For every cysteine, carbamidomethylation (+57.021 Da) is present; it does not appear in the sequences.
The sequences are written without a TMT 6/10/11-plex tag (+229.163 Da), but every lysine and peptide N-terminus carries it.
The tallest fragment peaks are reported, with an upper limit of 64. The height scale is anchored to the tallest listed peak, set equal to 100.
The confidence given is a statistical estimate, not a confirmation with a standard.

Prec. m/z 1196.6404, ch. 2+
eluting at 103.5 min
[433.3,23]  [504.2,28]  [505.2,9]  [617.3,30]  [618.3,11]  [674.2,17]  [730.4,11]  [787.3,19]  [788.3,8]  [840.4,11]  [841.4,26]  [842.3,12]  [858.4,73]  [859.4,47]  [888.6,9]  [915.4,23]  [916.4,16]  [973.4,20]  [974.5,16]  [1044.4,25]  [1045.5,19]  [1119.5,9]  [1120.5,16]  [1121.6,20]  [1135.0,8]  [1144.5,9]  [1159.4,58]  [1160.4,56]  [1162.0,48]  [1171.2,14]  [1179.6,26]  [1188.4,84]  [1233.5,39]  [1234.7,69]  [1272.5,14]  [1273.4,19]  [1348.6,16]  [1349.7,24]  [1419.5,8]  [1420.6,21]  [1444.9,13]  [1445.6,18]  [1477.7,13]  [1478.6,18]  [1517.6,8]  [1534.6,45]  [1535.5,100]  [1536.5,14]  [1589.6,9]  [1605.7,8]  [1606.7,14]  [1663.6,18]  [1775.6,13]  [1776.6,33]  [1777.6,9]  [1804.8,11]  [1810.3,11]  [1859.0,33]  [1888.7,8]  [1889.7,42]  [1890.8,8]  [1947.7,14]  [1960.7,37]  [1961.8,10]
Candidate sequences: {"SENNLQEDLFDQILAGK": "almost certain"}
Calculated monoisotopic mass: 2391.2687 Da
Mass error: -1.0 ppm
Matched intensity: 51%
Protein match: Serine/threonine-protein kinase DCLK2 (Dclk2, Q6PGN3)
Peak annotations: 433.3 = y2; 504.2 = y3; 617.3 = y4; 730.4 = y5; 858.4 = y6; 973.4 = y7; 1120.5 = y8; 1233.5 = y9; 1348.6 = y10; 1477.7 = y11; 1605.7 = y12; 674.2 = b4; 787.3 = b5; 915.4 = b6; 1044.4 = b7; 1159.4 = b8; 1272.5 = b9; 1419.5 = b10; 1534.6 = b11; 1775.6 = b13; 1888.7 = b14; 840.4 = y6-H2O; 841.4 = y6-NH3; 1517.6 = b11-NH3; 1188.4 = parent-NH3²⁺; 505.2 = y3 isotope; 618.3 = y4 isotope; 788.3 = b5 isotope; 842.3 = y6-NH3 isotope; 859.4 = y6 isotope; 916.4 = b6 isotope; 974.5 = y7 isotope; 1045.5 = b7 isotope

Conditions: The sample was sourced from Mus musculus. The proteins underwent trypsin digestion. The fragments were produced by CID. The fragment scans are low resolution (about ±0.5 m/z).